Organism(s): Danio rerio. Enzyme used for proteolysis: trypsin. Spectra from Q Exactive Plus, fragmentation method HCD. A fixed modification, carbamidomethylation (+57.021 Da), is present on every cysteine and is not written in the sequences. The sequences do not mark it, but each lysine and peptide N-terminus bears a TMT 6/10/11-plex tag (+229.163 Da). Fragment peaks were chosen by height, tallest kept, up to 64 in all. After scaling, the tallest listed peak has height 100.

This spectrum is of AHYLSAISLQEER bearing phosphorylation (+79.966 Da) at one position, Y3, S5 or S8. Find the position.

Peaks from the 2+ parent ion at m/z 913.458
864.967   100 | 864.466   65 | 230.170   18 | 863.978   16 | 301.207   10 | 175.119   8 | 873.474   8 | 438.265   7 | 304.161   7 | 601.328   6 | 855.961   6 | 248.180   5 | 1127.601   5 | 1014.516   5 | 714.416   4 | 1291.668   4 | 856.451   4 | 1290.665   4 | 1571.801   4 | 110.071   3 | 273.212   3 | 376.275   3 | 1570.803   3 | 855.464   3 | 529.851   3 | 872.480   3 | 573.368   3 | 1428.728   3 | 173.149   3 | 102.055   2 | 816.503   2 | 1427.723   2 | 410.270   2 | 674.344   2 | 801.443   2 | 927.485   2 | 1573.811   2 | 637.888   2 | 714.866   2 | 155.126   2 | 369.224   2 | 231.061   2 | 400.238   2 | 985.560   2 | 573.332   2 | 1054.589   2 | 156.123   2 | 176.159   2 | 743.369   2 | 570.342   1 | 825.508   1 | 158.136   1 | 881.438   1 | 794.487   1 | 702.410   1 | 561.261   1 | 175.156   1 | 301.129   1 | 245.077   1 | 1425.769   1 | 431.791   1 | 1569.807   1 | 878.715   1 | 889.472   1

S8 accounts for b5 at 801.443, b6 at 872.480 and b7 at 985.560, which S5 cannot do. Placement on S8 fits b3 at 601.328, b4 at 714.416 and b6 at 872.480; placement on Y3 does not. Answer: S8 (AHYLSAIS[+79.9663]LQEER).

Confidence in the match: 99%
Fragment assignments: 864.967 = prec-98(2+) iso1, 864.466 = prec-98(2+), 230.170 = intact tag, 301.207 = b1, 175.119 = y1, 438.265 = b2, 304.161 = y2, 601.328 = b3, 1127.601 = y10-98, 1014.516 = y9-98, 714.416 = b4, 1291.668 = y11-98 iso1, 856.451 = y7-98, 1290.665 = y11-98, 110.071 = Imm-H, 273.212 = a1, 872.480 = b6, 1428.728 = y12-98 iso1, 102.055 = Imm-E, 1427.723 = y12-98, 410.270 = a2, 674.344 = y5, 801.443 = b5, 927.485 = y8-98, 985.560 = b7, 573.332 = a3, 1054.589 = b8-98, 743.369 = y6-98, 561.261 = y4, 301.129 = HY internal